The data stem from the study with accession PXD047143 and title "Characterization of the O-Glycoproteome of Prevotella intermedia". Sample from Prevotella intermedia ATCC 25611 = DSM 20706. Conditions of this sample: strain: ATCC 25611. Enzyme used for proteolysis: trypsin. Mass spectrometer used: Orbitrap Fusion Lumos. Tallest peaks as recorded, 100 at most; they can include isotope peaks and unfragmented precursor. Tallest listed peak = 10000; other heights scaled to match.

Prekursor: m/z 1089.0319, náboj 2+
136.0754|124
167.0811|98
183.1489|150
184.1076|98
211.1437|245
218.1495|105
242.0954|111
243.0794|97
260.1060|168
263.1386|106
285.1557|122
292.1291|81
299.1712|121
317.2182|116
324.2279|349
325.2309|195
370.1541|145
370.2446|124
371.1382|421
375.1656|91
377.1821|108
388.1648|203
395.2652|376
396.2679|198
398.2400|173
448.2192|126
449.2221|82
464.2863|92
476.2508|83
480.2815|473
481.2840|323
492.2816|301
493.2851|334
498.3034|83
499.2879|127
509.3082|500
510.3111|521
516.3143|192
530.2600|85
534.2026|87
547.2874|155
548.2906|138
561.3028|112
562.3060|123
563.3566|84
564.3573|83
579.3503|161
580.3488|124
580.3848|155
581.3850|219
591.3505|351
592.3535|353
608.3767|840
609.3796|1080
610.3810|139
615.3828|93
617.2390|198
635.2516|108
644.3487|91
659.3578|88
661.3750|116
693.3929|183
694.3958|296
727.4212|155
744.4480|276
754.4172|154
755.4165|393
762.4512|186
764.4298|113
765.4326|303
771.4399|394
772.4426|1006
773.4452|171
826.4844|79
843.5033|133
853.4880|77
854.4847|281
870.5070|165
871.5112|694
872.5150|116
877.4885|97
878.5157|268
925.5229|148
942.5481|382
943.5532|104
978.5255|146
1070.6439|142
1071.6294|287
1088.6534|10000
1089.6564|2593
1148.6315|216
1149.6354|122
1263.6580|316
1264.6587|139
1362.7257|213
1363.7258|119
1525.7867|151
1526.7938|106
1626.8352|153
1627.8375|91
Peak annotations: [(516.31, "y4"), (615.38, "y5 +V"), (762.45, "y6 +F"), (978.53, "y8 +TD"), (1148.63, "y10 +GL"), (1263.66, "y11 +D"), (1362.73, "y12 +V"), (1525.79, "y13 +Y"), (1626.84, "y14 +T"), (260.11, "b2 +QM"), (388.16, "b3 +Q"), (370.24, "y3-H2O"), (498.30, "y4-H2O"), (499.29, "y4-NH3"), (242.10, "b2-H2O"), (243.08, "b2-NH3"), (370.15, "b3-H2O"), (371.14, "b3-NH3"), (534.20, "b4-NH3"), (635.25, "b5-NH3"), (136.08, "imm. Y"), (1149.64, "y10+i"), (1264.66, "y11+i"), (1363.73, "y12+i"), (1526.79, "y13+i"), (1627.84, "y14+i")]
Match: QMQYTYVDGLTDFVQQLK (confidence 99%)
Elemental formula: C98H149N23O31S
Calculated monoisotopic mass: 2176.0511 Da
Precursor neutral mass: 2176.049 Da